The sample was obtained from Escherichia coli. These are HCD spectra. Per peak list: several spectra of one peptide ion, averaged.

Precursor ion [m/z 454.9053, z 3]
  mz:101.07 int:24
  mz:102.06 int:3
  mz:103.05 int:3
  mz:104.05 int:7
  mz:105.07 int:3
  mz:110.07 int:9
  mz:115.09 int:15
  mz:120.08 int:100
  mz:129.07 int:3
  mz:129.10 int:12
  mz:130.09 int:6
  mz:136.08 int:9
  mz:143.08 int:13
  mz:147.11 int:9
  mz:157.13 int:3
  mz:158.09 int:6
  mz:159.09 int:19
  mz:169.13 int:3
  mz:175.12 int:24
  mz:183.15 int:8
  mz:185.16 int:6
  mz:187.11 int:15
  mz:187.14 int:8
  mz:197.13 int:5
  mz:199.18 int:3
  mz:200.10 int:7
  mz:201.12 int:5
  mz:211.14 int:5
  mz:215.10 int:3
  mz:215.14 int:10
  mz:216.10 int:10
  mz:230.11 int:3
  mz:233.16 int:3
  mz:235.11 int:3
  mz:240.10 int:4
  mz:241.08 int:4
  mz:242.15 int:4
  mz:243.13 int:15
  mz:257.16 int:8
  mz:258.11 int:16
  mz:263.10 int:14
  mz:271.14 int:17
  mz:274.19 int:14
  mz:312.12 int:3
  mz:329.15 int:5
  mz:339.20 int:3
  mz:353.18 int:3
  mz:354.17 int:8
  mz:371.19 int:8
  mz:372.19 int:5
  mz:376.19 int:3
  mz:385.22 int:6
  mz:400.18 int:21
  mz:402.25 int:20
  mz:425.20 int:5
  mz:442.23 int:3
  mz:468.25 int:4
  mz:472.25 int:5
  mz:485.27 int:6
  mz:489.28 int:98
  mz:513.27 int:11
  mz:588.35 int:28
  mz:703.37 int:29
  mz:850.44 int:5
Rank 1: AAQELFDVSQVR - firm
Elemental formula: C59H95N17O20
Share of listed intensity explained: 78%
Protein match: NAD(P)H dehydrogenase (quinone) (wrbA, P0A8G6)
Taxon: Escherichia coli
Peak labels:
imm Q 101.07
imm E 102.06
a2 115.09
imm F 120.08
b2 143.08
y1-NH3 158.09
y1 175.12
internal VS 187.11
internal AQ 200.10
internal DV 215.10
internal EL-CO 215.14
internal SQ 216.10
internal QE-CO 230.11
internal FD-CO 235.11
internal QE-H2O 240.10
internal EL 243.13
y2-NH3 257.16
internal QE 258.11
internal FD 263.10
b3 271.14
y2 274.19
internal AQE 329.15
internal QEL-H2O 353.18
internal QEL 371.19
a4 372.19
internal LFD 376.19
y3-NH3 385.22
b4 400.18
y3 402.25
internal AQEL 442.23
y4-NH3 472.25
a5 485.27
y4 489.28
b5 513.27
y5 588.35
y6 703.37
y7 850.44